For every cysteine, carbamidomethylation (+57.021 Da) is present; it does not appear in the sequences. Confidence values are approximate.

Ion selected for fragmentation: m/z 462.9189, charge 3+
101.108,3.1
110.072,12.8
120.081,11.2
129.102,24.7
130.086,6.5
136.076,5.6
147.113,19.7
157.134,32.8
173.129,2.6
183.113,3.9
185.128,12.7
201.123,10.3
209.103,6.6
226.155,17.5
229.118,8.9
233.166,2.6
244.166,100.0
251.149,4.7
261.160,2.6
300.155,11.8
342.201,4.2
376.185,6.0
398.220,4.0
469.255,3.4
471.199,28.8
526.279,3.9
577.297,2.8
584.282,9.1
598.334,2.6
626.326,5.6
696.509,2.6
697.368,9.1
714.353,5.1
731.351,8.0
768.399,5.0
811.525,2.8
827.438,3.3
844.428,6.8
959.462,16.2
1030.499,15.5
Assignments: {"147.113": "y1 +K", "244.166": "y2 +P", "577.297": "y5 +AFD", "714.353": "y6 +H", "827.438": "y7 +L", "185.128": "b2 +LA", "300.155": "b3 +D", "129.102": "y1-H2O", "130.086": "y1-NH3", "226.155": "y2-H2O", "157.134": "a2", "201.123": "internal-DL-CO", "209.103": "internal-HA", "229.118": "internal-DL", "233.166": "internal-LF-CO", "251.149": "internal-LH", "261.160": "internal-LF", "376.185": "internal-DLF", "398.220": "internal-FLH", "469.255": "internal-FLHA", "471.199": "internal-HAFD", "101.108": "Imm-K", "110.072": "Imm-H", "120.081": "Imm-F"}
Matches:
1) LADLFLHAFDPK (confidence 99%)
Monoisotopic mass: 1385.7343 Da
Precursor mass error: +0.4 ppm
Matched intensity: 77%
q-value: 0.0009
Source protein: Nitric oxide synthase (NEMVEDRAFT_v1g110599, A7SA75)
Location: 501-512
Organism: Nematostella vectensis
Residues the ladder does not order: L1-A2, L4-F5, A8-D10

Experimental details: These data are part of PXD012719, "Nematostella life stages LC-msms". The sample analysed here came from Nematostella vectensis. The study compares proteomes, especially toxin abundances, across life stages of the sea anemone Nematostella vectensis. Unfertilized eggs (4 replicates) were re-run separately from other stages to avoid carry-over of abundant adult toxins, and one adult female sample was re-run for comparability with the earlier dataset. Proteolysis: trypsin. Run on Q Exactive. Peaks come from MaxQuant's processed lists, in which most multiply charged fragments are given as 1+.